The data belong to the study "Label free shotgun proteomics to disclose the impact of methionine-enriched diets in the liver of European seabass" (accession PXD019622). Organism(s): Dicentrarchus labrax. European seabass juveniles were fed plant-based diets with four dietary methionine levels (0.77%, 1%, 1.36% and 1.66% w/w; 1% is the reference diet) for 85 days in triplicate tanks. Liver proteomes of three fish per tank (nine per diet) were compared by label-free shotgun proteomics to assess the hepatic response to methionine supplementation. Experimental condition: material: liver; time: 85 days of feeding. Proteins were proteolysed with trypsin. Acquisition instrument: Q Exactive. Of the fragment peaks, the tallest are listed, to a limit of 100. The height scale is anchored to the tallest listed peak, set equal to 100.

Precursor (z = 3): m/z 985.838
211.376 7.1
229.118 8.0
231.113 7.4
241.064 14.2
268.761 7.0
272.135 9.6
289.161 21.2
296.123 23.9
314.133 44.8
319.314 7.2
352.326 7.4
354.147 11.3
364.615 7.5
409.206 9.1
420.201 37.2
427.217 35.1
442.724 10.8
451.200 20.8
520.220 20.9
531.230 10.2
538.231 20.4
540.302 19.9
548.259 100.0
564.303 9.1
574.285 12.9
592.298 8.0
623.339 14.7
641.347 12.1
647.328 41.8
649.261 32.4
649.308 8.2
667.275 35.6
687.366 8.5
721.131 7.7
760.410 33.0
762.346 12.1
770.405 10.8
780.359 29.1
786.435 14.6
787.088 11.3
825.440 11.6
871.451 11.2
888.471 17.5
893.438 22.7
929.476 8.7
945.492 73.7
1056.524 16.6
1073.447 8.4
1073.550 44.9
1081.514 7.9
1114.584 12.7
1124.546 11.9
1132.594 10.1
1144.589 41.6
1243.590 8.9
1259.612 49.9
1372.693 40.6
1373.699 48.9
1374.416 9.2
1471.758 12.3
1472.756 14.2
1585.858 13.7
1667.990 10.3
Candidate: C[Pyro-carbamidomethyl]PLPSELLTFTELVLDAQGQLVQMNR (0.75)
Annotation: 229.118 is int LD; 241.064 is b2; 272.135 is y2-NH3; 289.161 is y2; 296.123 is int PSE-H2O; 314.133 is int PSE; 354.147 is b3; 420.201 is y3; 427.217 is int LPSE; 451.200 is b4; 520.220 is b5-H2O; 531.230 is y4-NH3; 538.231 is b5; 540.302 is int PSELL; 548.259 is y4; 641.347 is int PSELLT; 647.328 is y5; 649.261 is b6-H2O; 667.275 is b6; 760.410 is y6; 762.346 is b7-H2O; 780.359 is b7; 871.451 is y7-NH3; 888.471 is y7; 893.438 is b8; 945.492 is y8; 1056.524 is y9-NH3; 1073.550 is y9; 1144.589 is y10; 1259.612 is y11; 1372.693 is y12; 1373.699 is y12 isotope; 1471.758 is y13; 1472.756 is y13 isotope